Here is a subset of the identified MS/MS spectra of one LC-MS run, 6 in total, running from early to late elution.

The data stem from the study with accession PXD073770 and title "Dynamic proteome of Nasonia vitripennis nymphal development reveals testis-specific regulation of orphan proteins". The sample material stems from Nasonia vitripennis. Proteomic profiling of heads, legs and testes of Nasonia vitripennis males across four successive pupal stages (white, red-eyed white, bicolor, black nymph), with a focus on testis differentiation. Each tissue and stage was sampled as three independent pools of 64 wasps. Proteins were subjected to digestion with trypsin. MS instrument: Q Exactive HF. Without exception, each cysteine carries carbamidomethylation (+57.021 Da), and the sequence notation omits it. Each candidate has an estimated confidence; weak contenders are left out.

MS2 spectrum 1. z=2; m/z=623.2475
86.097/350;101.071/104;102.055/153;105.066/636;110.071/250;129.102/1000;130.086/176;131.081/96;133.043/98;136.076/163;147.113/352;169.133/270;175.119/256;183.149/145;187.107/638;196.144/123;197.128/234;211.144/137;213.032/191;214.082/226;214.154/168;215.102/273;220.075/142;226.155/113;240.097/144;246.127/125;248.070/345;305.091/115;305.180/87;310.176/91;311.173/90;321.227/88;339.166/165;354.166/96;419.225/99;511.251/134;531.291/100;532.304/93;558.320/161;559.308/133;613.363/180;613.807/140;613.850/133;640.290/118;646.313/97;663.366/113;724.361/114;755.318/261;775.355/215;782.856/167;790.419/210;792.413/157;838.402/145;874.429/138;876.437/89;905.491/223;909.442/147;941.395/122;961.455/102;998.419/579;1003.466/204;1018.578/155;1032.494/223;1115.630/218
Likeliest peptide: SCGWDESNYK (confident)
Ion assignments:
86.097/350 (?);101.071/104 (?);102.055/153 (immonium E);105.066/636 (?);110.071/250 (?);129.102/1000 (y1-H2O);130.086/176 (y1-NH3);131.081/96 (?);133.043/98 (immonium C(cam));136.076/163 (immonium Y);147.113/352 (y1);169.133/270 (?);175.119/256 (?);183.149/145 (?);187.107/638 (?);196.144/123 (?);197.128/234 (?);211.144/137 (?);213.032/191 (?);214.082/226 (?);214.154/168 (?);215.102/273 (?);220.075/142 (a2);226.155/113 (?);240.097/144 (?);246.127/125 (?);248.070/345 (b2);305.091/115 (b3);305.180/87 (?);310.176/91 (y2);311.173/90 (?);321.227/88 (?);339.166/165 (?);354.166/96 (?);419.225/99 (?);511.251/134 (y4);531.291/100 (?);532.304/93 (?);558.320/161 (?);559.308/133 (?);613.363/180 (?);613.807/140 (?);613.850/133 (?);640.290/118 (y5);646.313/97 (?);663.366/113 (?);724.361/114 (?);755.318/261 (y6);775.355/215 (?);782.856/167 (?);790.419/210 (?);792.413/157 (?);838.402/145 (?);874.429/138 (?);876.437/89 (?);905.491/223 (?);909.442/147 (?);941.395/122 (y7);961.455/102 (?);998.419/579 (y8);1003.466/204 (?);1018.578/155 (?);1032.494/223 (?);1115.630/218 (?)
Looks chimeric with: QIEVEDQEVR, charge 2, m/z 622.81; its peaks: y1 175.119, y4 531.291, y5 646.313, y6 775.355, y7 874.429, y8 1003.466

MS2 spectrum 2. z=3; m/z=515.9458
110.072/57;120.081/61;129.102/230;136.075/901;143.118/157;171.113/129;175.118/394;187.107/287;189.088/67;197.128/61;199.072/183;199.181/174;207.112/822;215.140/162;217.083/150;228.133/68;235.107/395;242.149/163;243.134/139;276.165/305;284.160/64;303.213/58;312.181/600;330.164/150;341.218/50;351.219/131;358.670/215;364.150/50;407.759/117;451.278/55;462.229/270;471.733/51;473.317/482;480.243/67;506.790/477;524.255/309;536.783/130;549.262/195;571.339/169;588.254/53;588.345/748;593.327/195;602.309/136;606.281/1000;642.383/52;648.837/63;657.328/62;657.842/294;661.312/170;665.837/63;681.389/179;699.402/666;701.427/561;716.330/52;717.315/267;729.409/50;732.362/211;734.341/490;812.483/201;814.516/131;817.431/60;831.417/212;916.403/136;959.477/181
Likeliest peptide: KSELLAGIQGSGETR (confident)
Ion assignments:
110.072/57 (?);120.081/61 (?);129.102/230 (?);136.075/901 (?);143.118/157 (?);171.113/129 (?);175.118/394 (y1);187.107/287 (?);189.088/67 (?);197.128/61 (?);199.072/183 (?);199.181/174 (?);207.112/822 (?);215.140/162 (?);217.083/150 (?);228.133/68 (?);235.107/395 (?);242.149/163 (internal LAG);243.134/139 (?);276.165/305 (y2);284.160/64 (?);303.213/58 (?);312.181/600 (?);330.164/150 (internal SEL);341.218/50 (?);351.219/131 (?);358.670/215 (y7-H2O++);364.150/50 (?);407.759/117 (?);451.278/55 (?);462.229/270 (y4);471.733/51 (?);473.317/482 (?);480.243/67 (?);506.790/477 (?);524.255/309 (?);536.783/130 (?);549.262/195 (y5);571.339/169 (b5);588.254/53 (?);588.345/748 (?);593.327/195 (?);602.309/136 (?);606.281/1000 (y6);642.383/52 (b6);648.837/63 (?);657.328/62 (?);657.842/294 (?);661.312/170 (?);665.837/63 (?);681.389/179 (b7-H2O);699.402/666 (b7);701.427/561 (?);716.330/52 (y7-H2O);717.315/267 (y7-NH3);729.409/50 (?);732.362/211 (?);734.341/490 (y7);812.483/201 (b8);814.516/131 (?);817.431/60 (?);831.417/212 (?);916.403/136 (?);959.477/181 (?)
Looks chimeric with: AYELIQVAHPDHR, charge 3, m/z 516.93; its peaks: b2 235.107, b3 364.150, y4 524.255, y5 661.312, y7 831.417, y8 959.477

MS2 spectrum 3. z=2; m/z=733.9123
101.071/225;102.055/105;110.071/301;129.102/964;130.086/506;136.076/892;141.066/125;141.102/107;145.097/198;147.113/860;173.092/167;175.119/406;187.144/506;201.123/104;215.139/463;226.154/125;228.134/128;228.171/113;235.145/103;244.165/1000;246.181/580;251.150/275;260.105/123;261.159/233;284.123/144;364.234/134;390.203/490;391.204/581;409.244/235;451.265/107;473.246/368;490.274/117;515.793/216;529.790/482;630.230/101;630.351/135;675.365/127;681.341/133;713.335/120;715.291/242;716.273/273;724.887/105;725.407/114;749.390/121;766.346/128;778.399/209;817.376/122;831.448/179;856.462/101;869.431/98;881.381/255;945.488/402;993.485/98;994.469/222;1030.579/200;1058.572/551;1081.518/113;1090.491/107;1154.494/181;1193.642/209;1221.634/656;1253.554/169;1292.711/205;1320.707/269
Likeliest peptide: LNRYQGVNLYVK (confident)
Ion assignments:
101.071/225 (immonium Q);102.055/105 (?);110.071/301 (?);129.102/964 (y1-H2O);130.086/506 (y1-NH3);136.076/892 (immonium Y);141.066/125 (?);141.102/107 (?);145.097/198 (?);147.113/860 (y1);173.092/167 (?);175.119/406 (?);187.144/506 (?);201.123/104 (?);215.139/463 (?);226.154/125 (?);228.134/128 (b2);228.171/113 (y2-H2O);235.145/103 (?);244.165/1000 (?);246.181/580 (y2);251.150/275 (?);260.105/123 (?);261.159/233 (?);284.123/144 (?);364.234/134 (?);390.203/490 (?);391.204/581 (?);409.244/235 (y3);451.265/107 (?);473.246/368 (b8++);490.274/117 (?);515.793/216 (?);529.790/482 (b9++);630.230/101 (?);630.351/135 (?);675.365/127 (?);681.341/133 (?);713.335/120 (?);715.291/242 (?);716.273/273 (?);724.887/105 (?);725.407/114 (?);749.390/121 (?);766.346/128 (?);778.399/209 (?);817.376/122 (?);831.448/179 (b7);856.462/101 (?);869.431/98 (?);881.381/255 (?);945.488/402 (b8);993.485/98 (?);994.469/222 (?);1030.579/200 (a9);1058.572/551 (b9);1081.518/113 (?);1090.491/107 (?);1154.494/181 (?);1193.642/209 (a10);1221.634/656 (b10);1253.554/169 (?);1292.711/205 (a11);1320.707/269 (b11)
Looks chimeric with: LHISPSNM(+15.99)ANQNTPEYLEK, charge 3, m/z 734.69; its peaks: b2 251.150, b3 364.234, b4 451.265, y5 681.341, b7 749.390, y6 778.399, y8 993.485

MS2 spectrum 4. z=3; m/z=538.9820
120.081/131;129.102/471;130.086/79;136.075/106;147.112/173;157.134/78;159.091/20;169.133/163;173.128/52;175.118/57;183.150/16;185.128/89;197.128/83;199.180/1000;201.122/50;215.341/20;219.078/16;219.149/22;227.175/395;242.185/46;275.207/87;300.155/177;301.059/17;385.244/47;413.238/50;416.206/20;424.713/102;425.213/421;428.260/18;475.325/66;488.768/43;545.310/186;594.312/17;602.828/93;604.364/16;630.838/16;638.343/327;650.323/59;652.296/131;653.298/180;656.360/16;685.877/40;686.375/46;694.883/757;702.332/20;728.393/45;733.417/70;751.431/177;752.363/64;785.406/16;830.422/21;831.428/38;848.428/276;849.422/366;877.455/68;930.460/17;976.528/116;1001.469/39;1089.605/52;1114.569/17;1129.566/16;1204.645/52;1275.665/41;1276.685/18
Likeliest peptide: IIIADLKDEESLKK (confident)
Ion assignments:
120.081/131 (?);129.102/471 (y1-H2O);130.086/79 (y1-NH3);136.075/106 (?);147.112/173 (y1);157.134/78 (internal IA-CO);159.091/20 (?);169.133/163 (?);173.128/52 (internal SL-CO);175.118/57 (?);183.150/16 (?);185.128/89 (internal IA);197.128/83 (?);199.180/1000 (a2);201.122/50 (internal SL);215.341/20 (?);219.078/16 (?);219.149/22 (?);227.175/395 (b2);242.185/46 (internal LK);275.207/87 (y2);300.155/177 (internal IAD);301.059/17 (?);385.244/47 (?);413.238/50 (internal IIAD);416.206/20 (y7-NH3++);424.713/102 (?);425.213/421 (?);428.260/18 (?);475.325/66 (y4);488.768/43 (y8++);545.310/186 (y9++);594.312/17 (y10-NH3++);602.828/93 (y10++);604.364/16 (y5);630.838/16 (?);638.343/327 (y11++);650.323/59 (?);652.296/131 (?);653.298/180 (?);656.360/16 (?);685.877/40 (y12-H2O++);686.375/46 (y12-NH3++);694.883/757 (y12++);702.332/20 (?);728.393/45 (?);733.417/70 (y6);751.431/177 (y13++);752.363/64 (?);785.406/16 (?);830.422/21 (y7-H2O);831.428/38 (?);848.428/276 (y7);849.422/366 (?);877.455/68 (?);930.460/17 (?);976.528/116 (y8);1001.469/39 (?);1089.605/52 (y9);1114.569/17 (?);1129.566/16 (?);1204.645/52 (y10);1275.665/41 (y11);1276.685/18 (?)

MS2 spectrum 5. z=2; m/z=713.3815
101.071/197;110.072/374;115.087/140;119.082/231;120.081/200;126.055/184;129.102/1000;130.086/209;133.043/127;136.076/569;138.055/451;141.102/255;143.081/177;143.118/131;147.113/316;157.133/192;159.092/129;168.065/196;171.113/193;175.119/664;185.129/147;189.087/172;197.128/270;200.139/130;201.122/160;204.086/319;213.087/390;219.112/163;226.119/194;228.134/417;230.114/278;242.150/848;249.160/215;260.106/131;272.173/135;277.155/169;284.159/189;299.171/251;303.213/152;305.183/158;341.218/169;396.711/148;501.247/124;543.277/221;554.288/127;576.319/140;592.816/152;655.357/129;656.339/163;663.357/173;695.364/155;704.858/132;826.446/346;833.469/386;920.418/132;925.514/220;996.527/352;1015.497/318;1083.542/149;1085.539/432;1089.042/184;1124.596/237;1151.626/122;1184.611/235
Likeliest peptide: AAVVCVLGHVDTGK (confident)
Ion assignments:
101.071/197 (?);110.072/374 (immonium H);115.087/140 (a2);119.082/231 (?);120.081/200 (?);126.055/184 (?);129.102/1000 (y1-H2O);130.086/209 (y1-NH3);133.043/127 (immonium C(cam));136.076/569 (?);138.055/451 (?);141.102/255 (?);143.081/177 (b2);143.118/131 (?);147.113/316 (y1);157.133/192 (?);159.092/129 (?);168.065/196 (?);171.113/193 (?);175.119/664 (?);185.129/147 (?);189.087/172 (?);197.128/270 (?);200.139/130 (?);201.122/160 (?);204.086/319 (?);213.087/390 (?);219.112/163 (?);226.119/194 (?);228.134/417 (?);230.114/278 (?);242.150/848 (b3);249.160/215 (?);260.106/131 (?);272.173/135 (?);277.155/169 (?);284.159/189 (?);299.171/251 (?);303.213/152 (?);305.183/158 (y3);341.218/169 (b4);396.711/148 (?);501.247/124 (b5);543.277/221 (y10++);554.288/127 (?);576.319/140 (?);592.816/152 (y11++);655.357/129 (?);656.339/163 (y6);663.357/173 (?);695.364/155 (?);704.858/132 (precursor-NH3++);826.446/346 (y8);833.469/386 (?);920.418/132 (?);925.514/220 (y9);996.527/352 (?);1015.497/318 (?);1083.542/149 (?);1085.539/432 (y10);1089.042/184 (?);1124.596/237 (?);1151.626/122 (?);1184.611/235 (y11)

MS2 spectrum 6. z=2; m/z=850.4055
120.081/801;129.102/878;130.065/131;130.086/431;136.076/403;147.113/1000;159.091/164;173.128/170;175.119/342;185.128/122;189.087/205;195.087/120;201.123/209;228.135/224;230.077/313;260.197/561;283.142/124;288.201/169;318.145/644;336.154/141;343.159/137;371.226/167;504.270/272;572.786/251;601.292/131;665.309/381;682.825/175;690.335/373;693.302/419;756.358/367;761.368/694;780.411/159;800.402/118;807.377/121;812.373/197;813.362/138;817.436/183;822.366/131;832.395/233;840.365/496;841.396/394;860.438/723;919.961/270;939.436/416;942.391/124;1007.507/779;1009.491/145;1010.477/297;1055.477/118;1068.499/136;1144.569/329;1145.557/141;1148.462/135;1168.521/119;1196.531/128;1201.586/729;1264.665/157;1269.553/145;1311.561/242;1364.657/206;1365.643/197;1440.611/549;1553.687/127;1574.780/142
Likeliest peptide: STFYGHFVAGEDEIK (confident)
Ion assignments:
120.081/801 (immonium F);129.102/878 (y1-H2O);130.065/131 (?);130.086/431 (y1-NH3);136.076/403 (immonium Y);147.113/1000 (y1);159.091/164 (?);173.128/170 (?);175.119/342 (?);185.128/122 (?);189.087/205 (b2);195.087/120 (internal GH);201.123/209 (?);228.135/224 (internal VAG);230.077/313 (?);260.197/561 (y2);283.142/124 (?);288.201/169 (?);318.145/644 (b3-H2O);336.154/141 (b3);343.159/137 (?);371.226/167 (y3-H2O);504.270/272 (y4);572.786/251 (y10++);601.292/131 (y11++);665.309/381 (a6);682.825/175 (y12++);690.335/373 (y6);693.302/419 (b6);756.358/367 (y13++);761.368/694 (y7);780.411/159 (?);800.402/118 (?);807.377/121 (?);812.373/197 (a7);813.362/138 (?);817.436/183 (?);822.366/131 (b7-H2O);832.395/233 (?);840.365/496 (b7);841.396/394 (precursor-H2O++);860.438/723 (y8);919.961/270 (?);939.436/416 (b8);942.391/124 (?);1007.507/779 (y9);1009.491/145 (?);1010.477/297 (b9);1055.477/118 (?);1068.499/136 (?);1144.569/329 (y10);1145.557/141 (?);1148.462/135 (?);1168.521/119 (?);1196.531/128 (b11);1201.586/729 (y11);1264.665/157 (?);1269.553/145 (?);1311.561/242 (b12);1364.657/206 (y12);1365.643/197 (?);1440.611/549 (b13);1553.687/127 (b14);1574.780/142 (?)